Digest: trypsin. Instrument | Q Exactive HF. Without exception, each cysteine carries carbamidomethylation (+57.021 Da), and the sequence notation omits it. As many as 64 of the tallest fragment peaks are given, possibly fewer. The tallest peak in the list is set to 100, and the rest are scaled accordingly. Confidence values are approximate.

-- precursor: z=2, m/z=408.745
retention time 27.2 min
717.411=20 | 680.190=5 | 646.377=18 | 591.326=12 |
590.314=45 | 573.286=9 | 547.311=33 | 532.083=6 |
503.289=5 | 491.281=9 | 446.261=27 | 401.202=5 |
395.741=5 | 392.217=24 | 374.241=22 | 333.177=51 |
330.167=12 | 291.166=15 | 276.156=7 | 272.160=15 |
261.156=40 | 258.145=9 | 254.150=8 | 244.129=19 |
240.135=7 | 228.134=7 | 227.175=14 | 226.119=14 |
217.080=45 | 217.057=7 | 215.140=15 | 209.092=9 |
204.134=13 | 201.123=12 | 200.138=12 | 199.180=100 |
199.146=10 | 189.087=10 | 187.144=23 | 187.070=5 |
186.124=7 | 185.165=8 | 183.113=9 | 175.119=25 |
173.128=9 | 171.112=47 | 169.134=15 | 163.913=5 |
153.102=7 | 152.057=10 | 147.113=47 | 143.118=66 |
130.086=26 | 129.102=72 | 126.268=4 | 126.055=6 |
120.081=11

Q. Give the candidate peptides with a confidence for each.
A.
1) VAVTIGEK - 99%

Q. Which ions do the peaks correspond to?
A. y1-H2O (129.102), a2 (143.118), y3 (333.177), y1 (147.113), b2 (171.112), y5 (547.311), y4 (446.261), y1-NH3 (130.086), y7 (717.411), y6 (646.377), internal AVT (272.160), y2-H2O (258.145), internal AVT-H2O (254.150), y2 (276.156), b2-H2O (153.102), internal TIGE (401.202)

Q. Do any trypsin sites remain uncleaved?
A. The peptide contains none.